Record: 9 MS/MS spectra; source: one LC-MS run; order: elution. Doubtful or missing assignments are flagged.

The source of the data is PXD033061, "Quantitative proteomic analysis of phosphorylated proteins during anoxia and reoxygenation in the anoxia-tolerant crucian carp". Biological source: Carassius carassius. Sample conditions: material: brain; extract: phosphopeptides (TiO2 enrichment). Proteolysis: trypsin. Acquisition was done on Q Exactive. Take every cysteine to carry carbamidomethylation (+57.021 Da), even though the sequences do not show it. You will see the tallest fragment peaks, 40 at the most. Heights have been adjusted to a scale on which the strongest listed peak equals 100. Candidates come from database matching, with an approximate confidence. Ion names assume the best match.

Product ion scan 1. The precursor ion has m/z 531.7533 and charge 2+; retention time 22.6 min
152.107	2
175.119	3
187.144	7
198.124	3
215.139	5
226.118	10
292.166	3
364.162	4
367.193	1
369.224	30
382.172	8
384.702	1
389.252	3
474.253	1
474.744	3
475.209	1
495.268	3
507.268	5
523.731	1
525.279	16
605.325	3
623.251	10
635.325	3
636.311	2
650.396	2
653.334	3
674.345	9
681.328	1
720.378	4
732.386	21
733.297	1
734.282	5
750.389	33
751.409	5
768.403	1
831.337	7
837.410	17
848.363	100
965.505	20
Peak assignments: {"y1 +R": 175.119, "y3 +PP": 369.224, "y5 +SS[Phospho]": 623.251, "y7 +PQ": 848.363, "y8^2 +T": 475.209, "b2 +LT": 215.139, "y5-H3PO4": 525.279, "y6-H3PO4": 653.334, "y6-H2O": 733.297, "y6-NH3": 734.282, "y7-H3PO4": 750.389, "y7-NH3": 831.337, "a2": 187.144, "int(PQ-CO)": 198.124, "int(PQ)": 226.118}
Candidate: LTPQSS[Phospho]PPR, fairly high, 85%; alternatively LTPQS[Phospho]SPPR, very low, 15%
Calculated mass: 1061.4907 Da | Neutral mass: 1061.492 Da

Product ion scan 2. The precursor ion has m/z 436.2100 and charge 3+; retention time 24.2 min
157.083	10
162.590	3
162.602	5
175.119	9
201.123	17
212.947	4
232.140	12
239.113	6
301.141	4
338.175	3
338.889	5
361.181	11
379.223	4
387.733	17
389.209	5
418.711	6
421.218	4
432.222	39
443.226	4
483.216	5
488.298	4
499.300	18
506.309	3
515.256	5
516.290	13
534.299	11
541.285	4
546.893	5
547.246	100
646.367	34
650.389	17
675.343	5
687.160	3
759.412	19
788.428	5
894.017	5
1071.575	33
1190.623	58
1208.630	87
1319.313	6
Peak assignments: {"y1 +R": 175.119, "y2 +G": 232.140, "y3 +E": 361.181, "y4 +A": 432.222, "y5 +D": 547.246, "y6 +K": 675.343, "y6^2": 338.175, "y7 +L": 788.428, "b2 +HT": 239.113, "y10-H3PO4": 1071.575, "b4-H3PO4": 421.218, "b5-H3PO4": 534.299, "b7-H3PO4^2": 389.209}
Candidate: HTLS[Phospho]LKDAEGR, fairly high, 90%; alternatively HT[Phospho]LSLKDAEGR, very low, 10%
Calculated mass: 1305.6078 Da | Neutral mass: 1305.608 Da

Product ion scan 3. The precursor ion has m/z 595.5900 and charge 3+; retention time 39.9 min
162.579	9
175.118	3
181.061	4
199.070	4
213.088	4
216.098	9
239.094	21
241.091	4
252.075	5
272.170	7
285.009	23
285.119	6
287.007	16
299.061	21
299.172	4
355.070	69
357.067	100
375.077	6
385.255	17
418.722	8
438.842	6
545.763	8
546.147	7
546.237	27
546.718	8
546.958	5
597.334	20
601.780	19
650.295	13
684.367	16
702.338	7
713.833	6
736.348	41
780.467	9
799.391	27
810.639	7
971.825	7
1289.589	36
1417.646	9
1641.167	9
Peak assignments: {"y1 +R": 175.118, "y2 +P": 272.170, "y3 +L": 385.255, "y5 +PD": 597.334, "y5^2": 299.172, "y6 +S": 684.367, "y7 +D": 799.391, "y10^2 +CDK": 601.780, "y11 +S": 1289.589, "b2 +SQ": 216.098, "y13-H3PO4^2": 736.348, "b2-NH3": 199.070, "b3-H3PO4": 285.119}
Candidate: SQS[Phospho]LSCDKDSPDLPR, fairly high, 85%; alternatively SQSLS[Phospho]CDKDSPDLPR, very low, 15%
Calculated mass: 1783.7448 Da | Neutral mass: 1783.748 Da

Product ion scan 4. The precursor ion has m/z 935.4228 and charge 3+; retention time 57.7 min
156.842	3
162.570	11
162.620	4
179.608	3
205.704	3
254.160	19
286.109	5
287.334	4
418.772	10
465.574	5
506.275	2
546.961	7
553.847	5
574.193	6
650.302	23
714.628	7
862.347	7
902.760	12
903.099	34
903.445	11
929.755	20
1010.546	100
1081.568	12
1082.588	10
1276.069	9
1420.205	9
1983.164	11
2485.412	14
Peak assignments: {"y8": 1010.546, "y9 +A": 1081.568, "y22^2": 1276.069, "b2 +RP": 254.160, "b15^2": 862.347, "precursor-H3PO4^3": 902.760, "precursor-NH3^3": 929.755, "precursor-H3PO4^3 isotope": 903.099}
Candidate: RPNADS[Phospho]DEEEDKGSIAPPIHDIYR, very low, 35%; alternatively RPNADSDEEEDKGS[Phospho]IAPPIHDIYR, very low, 25%
Neutral mass: 2803.247 Da

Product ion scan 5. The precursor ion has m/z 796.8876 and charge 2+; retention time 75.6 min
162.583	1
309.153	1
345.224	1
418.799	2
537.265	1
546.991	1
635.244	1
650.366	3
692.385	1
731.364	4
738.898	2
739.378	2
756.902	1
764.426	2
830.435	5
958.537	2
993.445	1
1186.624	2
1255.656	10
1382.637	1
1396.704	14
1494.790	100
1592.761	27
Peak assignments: {"y3 +LGR": 345.224, "y6 +EQE": 731.364, "y7 +V": 830.435, "y8 +K": 958.537, "y10 +LD": 1186.624, "b5": 635.244, "y11-H3PO4": 1255.656, "y12-H3PO4^2": 692.385, "b3-H3PO4": 309.153, "b5-H3PO4": 537.265, "b7-H3PO4": 764.426, "precursor": 1592.761}
Candidate: [Gln->pyro-Glu]-QKS[Phospho]LDKVEQELGR, high, 99%
Calculated mass: 1591.7607 Da | Neutral mass: 1591.761 Da

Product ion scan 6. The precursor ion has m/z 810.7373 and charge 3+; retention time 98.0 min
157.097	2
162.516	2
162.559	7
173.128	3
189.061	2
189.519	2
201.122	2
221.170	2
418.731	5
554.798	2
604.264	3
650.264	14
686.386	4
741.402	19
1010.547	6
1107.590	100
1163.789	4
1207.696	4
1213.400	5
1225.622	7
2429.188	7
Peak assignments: {"y6": 741.402, "y9 +PTA": 1010.547, "y10 +P": 1107.590, "b2 +SI": 201.122, "b7": 686.386, "b12-H3PO4": 1225.622, "a2": 173.128}
Candidate: SIATGKQPS[Phospho]MEIPPTAPPQPFR, low, 55%
Neutral mass: 2429.190 Da

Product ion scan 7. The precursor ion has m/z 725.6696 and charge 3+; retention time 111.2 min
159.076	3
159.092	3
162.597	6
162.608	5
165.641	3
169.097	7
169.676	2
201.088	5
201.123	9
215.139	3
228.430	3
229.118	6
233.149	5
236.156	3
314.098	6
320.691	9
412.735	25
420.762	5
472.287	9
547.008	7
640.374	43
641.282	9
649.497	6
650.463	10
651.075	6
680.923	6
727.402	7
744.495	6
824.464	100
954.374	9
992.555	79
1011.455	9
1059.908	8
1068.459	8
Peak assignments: {"y4": 472.287, "y6 +PA": 640.374, "y6^2": 320.691, "y7 +S": 727.402, "y8 +P": 824.464, "y8^2": 412.735, "y10 +PA": 992.555, "b2 +SA": 159.076, "b7-H2O": 641.282, "int(PA)": 169.097, "int(SL)": 201.123, "int(LD)": 229.118}
Candidate: SASDNALDES[Phospho]LPAPSPAPSLR, low, 45%; alternatively SAS[Phospho]DNALDESLPAPSPAPSLR, very low, 35%; alternatively S[Phospho]ASDNALDESLPAPSPAPSLR, very low, 5%
Neutral mass: 2173.987 Da

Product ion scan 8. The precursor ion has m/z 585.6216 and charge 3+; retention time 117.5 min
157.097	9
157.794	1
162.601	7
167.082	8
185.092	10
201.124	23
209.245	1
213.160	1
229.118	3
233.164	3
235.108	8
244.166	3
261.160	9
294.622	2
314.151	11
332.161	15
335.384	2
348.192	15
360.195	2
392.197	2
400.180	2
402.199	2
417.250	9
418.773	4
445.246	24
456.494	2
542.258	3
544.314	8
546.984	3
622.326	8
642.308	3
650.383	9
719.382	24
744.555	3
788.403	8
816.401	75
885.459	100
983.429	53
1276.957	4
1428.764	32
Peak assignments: {"y2 +PK": 244.166, "y6": 622.326, "y7 +P": 719.382, "y7^2": 360.195, "y9 +PS[Phospho]": 983.429, "b2 +DL": 229.118, "y3-H2O^2": 157.097, "y8-H3PO4": 788.403, "y9-H3PO4": 885.459, "y14-H3PO4": 1428.764, "b5-H2O": 542.258, "a2": 201.124, "int(PS-H2O)": 167.082, "int(PS)": 185.092, "int(LV)": 213.160, "int(FL-CO)": 233.164, "int(SF)": 235.108, "int(FL)": 261.160, "int(PSF-H2O)": 314.151, "int(PSF)": 332.161, "int(SFL)": 348.192, "int(LPSF)": 445.246, "int(PSFLV)": 544.314}
Candidate: DLPSFLVPS[Phospho]PPHGSPK, fairly high, 90%
Calculated mass: 1753.8440 Da | Neutral mass: 1753.843 Da

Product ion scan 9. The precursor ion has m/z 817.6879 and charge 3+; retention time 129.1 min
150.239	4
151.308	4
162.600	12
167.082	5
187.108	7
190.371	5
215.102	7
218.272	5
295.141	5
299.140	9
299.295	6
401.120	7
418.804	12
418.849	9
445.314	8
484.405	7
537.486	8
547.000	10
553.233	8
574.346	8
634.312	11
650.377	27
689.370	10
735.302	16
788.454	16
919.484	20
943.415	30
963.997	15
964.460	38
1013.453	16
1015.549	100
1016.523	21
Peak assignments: {"y4": 445.314, "y5 +E": 574.346, "y6 +D": 689.370, "y7 +V": 788.454, "y8 +M": 919.484, "y11^2 +SFN": 634.312, "y16^2": 943.415, "b2 +VD": 215.102, "y9-NH3": 1016.523, "y18-H3PO4^2": 1013.453, "a2": 187.108}
Candidate: VDLAS[Phospho]PQS[Phospho]PESFNMVDEIGKK, medium, 80%; alternatively VDLAS[Phospho]PQSPES[Phospho]FNMVDEIGKK, very low, 5%
Neutral mass: 2450.042 Da